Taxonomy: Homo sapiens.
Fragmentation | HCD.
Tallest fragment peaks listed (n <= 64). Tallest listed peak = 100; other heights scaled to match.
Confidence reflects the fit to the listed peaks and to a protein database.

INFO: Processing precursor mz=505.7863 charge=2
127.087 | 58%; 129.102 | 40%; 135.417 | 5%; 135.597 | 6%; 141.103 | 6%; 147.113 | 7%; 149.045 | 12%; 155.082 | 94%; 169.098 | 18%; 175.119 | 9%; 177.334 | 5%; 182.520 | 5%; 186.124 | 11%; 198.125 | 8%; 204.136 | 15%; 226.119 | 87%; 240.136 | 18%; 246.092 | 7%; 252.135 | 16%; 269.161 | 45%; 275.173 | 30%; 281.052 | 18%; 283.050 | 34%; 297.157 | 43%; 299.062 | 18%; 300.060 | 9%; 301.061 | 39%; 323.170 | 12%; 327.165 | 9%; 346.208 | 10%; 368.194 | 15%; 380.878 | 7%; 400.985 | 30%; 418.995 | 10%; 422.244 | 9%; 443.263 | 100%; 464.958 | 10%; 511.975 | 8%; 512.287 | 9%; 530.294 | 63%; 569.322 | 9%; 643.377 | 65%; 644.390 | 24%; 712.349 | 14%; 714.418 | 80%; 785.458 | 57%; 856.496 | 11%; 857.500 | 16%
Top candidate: GPAAALSPAAGK (confidence 99%)
Modifications: none
Monoisotopic mass: 1009.5556 Da
Error: +2.4 ppm
Matched intensity: 73%
Cleavages seen: 10 of 11
Protein match: Adenosylhomocysteinase 3 (AHCYL2, Q96HN2)
Organism: Homo sapiens
Measured neutral mass: 1009.558 Da
Peak assignments:
- a2, 127.087
- y1-H2O, 129.102
- int. PA-CO, 141.103
- y1, 147.113
- b2, 155.082
- int. PA, 169.098
- y2-H2O, 186.124
- a3, 198.125
- y2, 204.136
- b3, 226.119
- int. PAA, 240.136
- a4, 269.161
- y3, 275.173
- b4, 297.157
- int. SPAA, 327.165
- y4, 346.208
- b5, 368.194
- y5, 443.263
- y6-H2O, 512.287
- y6, 530.294
- y7, 643.377
- y8, 714.418
- y9, 785.458
- y10, 856.496